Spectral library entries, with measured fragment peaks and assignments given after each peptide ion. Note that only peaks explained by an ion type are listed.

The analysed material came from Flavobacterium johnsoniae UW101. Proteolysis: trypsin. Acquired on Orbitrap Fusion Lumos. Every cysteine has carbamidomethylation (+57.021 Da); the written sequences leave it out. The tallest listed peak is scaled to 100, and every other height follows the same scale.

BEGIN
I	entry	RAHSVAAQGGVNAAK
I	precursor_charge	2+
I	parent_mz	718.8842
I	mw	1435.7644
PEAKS
[610.314,100%] "b13^2" | [710.373,81%] "parent-NH3^2" | [574.796,78%] "b12^2" | [468.241,67%] "b10^2"
[1034.540,48%] "b11" | [1006.546,46%] "a11" | [821.432,43%] "b8" | [218.148,36%] "y2"
[935.474,36%] "b10" | [1290.655,35%] "b14" | [1148.582,35%] "b12" | [289.185,34%] "y3"
[693.374,33%] "b7" | [1219.619,31%] "b13" | [403.228,30%] "y4" | [147.112,28%] "y1"
[517.775,27%] "b11^2" | [622.338,26%] "b6" | [709.880,26%] "parent-H2O^2" | [1191.624,25%] "y13-H2O"
[551.301,21%] "b5" | [616.337,20%] "y7" | [129.101,18%] "y1-H2O" | [878.453,18%] "b9"
[645.832,17%] "b14^2" | [1262.660,16%] "y14-H2O" | [439.731,14%] "b9^2" | [130.085,12%] "y1-NH3"
[793.438,12%] "a8" | [886.467,12%] "y10" | [365.203,11%] "b3" | [411.220,9%] "b8^2"
[386.202,9%] "y4-NH3" | [566.287,9%] "b12-NH3^2" | [815.430,9%] "y9" | [1120.588,9%] "a12"
[601.805,9%] "b13-NH3^2" | [186.086,8%] "QG internal" | [665.380,8%] "a7" | [1072.568,8%] "y12"
[523.307,7%] "a5" | [744.395,7%] "y8" | [452.233,6%] "b4" | [459.728,6%] "b10-NH3^2"
[594.343,6%] "a6" | [200.138,6%] "y2-H2O" | [559.316,6%] "y6" | [1209.619,6%] "y13"
[228.144,6%] "b2" | [985.537,5%] "y11" | [601.311,5%] "b13-H2O^2" | [727.367,5%] "y8-NH3"
[637.324,5%] "b14-NH3^2" | [918.445,5%] "b10-NH3"
END
ID confidence: 99%

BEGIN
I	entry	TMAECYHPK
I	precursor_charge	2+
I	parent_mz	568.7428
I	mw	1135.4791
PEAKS
[904.393,100%] "y7" | [205.099,88%] "a2" | [233.094,33%] "b2" | [244.165,27%] "y2"
[833.356,27%] "y6" | [704.315,24%] "y5" | [110.070,14%] "imm H" | [381.223,13%] "y3"
[129.101,13%] "y1-H2O" | [461.157,12%] "CYH internal" | [590.200,8%] "ECYH internal" | [544.285,6%] "y4"
[147.112,5%] "y1" | [304.131,5%] "b3" | [201.086,5%] "AE internal" | [226.154,5%] "y2-H2O"
[1035.431,5%] "y8" | [433.169,5%] "b4" | [361.116,5%] "AEC internal" | [886.385,4%] "y7-H2O"
[815.346,4%] "y6-H2O" | [173.091,4%] "AE-CO internal" | [175.089,4%] "MA-CO internal" | [235.118,4%] "HP internal"
[408.177,4%] "y6-H2O^2" | [518.220,3%] "y8^2" | [452.702,3%] "y7^2" | [301.128,3%] "YH internal"
[363.212,3%] "y3-H2O" | [893.321,3%] "b7" | [273.132,3%] "YH-CO internal" | [865.330,3%] "a7"
[524.178,2%] "AECY internal" | [203.084,2%] "MA internal"
END
ID confidence: 99%